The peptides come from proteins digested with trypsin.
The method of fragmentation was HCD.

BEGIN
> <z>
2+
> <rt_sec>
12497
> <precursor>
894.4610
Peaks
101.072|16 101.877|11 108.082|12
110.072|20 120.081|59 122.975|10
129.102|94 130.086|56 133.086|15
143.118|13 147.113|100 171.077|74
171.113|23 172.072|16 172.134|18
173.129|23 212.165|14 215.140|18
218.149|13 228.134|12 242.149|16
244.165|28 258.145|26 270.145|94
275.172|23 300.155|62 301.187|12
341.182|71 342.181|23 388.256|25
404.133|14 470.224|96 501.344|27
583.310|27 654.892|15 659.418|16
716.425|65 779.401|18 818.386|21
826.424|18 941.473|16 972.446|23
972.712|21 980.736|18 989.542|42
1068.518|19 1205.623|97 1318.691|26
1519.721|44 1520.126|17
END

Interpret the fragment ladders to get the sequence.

The precursor m/z of 894.4610 at charge 2+ translates to a neutral mass of 1786.907 Da.

y series read C-terminus first; origin at water plus a proton (19.018):
y1 147.113: +128.095 = K
y2 275.172: +128.059 = Q
y3 388.256: +113.084 = L/I
y4 501.344: +113.088 = L/I
y6 659.418: +158.074 = perhaps A + S, or G + T (order unknown)
y7 716.425: +57.007 = G
y9 989.542: +273.117 = perhaps C(+57.02) + L/I, or S + W (order unknown)
y11 1205.623: +216.081 = perhaps D + T, or E + S (order unknown)
y12 1318.691: +113.068 = L/I
Last y ion to whole peptide (MH+): 469.22 = an open gap

For the b series, read from the N-terminus and start from a proton (1.007):
b1 171.077: +170.070 = Q with the terminal +42.01
b2 270.145: +99.068 = V
b3 341.182: +71.037 = A
b4 470.224: +129.042 = E
b5 583.310: +113.086 = L/I

Together the steps give [Acetyl]-QVAEL(216.081 Da)(273.117 Da)G(158.074 Da)LLQK, with each open stretch written as its mass. L = Leu or Ile.

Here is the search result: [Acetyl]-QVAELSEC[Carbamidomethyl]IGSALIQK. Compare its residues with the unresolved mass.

Gap 216.081 -> SE (216.075)
Gap 273.117 -> C[Carbamidomethyl]I (273.115)
Gap 158.074 -> SA (158.069)
Whole peptide: calculated 1786.914 Da, measured 1786.907.

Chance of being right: 99%
Identified fragments:
ion	m/z
y1	147.113
y2	275.172
y3	388.256
y4	501.344
y6	659.418
y7	716.425
y9	989.542
y11	1205.623
y12	1318.691
b1	171.077
b2	270.145
b3	341.182
b4	470.224
b5	583.310
y1-H2O	129.102
y1-NH3	130.086
y2-NH3	258.145
a2	242.149
int(VA-CO)	143.118
int(VA)	171.113
int(VAE)	300.155
immonium Q	101.072